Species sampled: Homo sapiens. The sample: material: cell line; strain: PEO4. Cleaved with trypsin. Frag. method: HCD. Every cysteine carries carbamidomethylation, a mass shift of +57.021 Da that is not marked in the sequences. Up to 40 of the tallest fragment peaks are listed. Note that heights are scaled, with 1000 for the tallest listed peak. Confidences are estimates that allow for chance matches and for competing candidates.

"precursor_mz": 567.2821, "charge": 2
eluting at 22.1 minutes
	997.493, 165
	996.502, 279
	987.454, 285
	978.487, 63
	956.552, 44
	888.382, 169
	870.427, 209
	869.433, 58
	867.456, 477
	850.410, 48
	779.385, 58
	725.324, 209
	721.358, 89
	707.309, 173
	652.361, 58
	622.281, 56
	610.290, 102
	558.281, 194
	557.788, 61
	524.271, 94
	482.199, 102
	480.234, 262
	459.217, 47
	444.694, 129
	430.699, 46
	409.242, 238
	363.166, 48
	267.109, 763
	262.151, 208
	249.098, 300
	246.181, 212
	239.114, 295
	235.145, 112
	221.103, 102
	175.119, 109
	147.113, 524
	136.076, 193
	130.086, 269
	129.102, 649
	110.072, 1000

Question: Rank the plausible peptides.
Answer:
* HESQKDYVK (secure)

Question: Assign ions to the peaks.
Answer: 147.113 is y1, 246.181 is y2, 409.242 is y3, 524.271 is y4, 652.361 is y5, 867.456 is y7, 996.502 is y8, 267.109 is b2, 482.199 is b4, 610.290 is b5, 725.324 is b6, 363.166 is b6++, 888.382 is b7, 444.694 is b7++, 987.454 is b8, 129.102 is y1-H2O, 130.086 is y1-NH3, 978.487 is y8-H2O, 249.098 is b2-H2O, 707.309 is b6-H2O, 239.114 is a2, 558.281 is parent-H2O++, 459.217 is SQKD internal, 110.072 is immonium H, 136.076 is immonium Y

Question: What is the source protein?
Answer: Src substrate cortactin (CTTN, Q14247), residues 222 to 230.

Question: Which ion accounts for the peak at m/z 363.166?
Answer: m/z 363.166 represents b6++, namely the first 6 residues (HESQKD), charge 2+.

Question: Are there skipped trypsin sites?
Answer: The enzyme failed to cut after K5, giving a count of 1.

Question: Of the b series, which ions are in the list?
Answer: b2, b4, b5, b6, b7 and b8.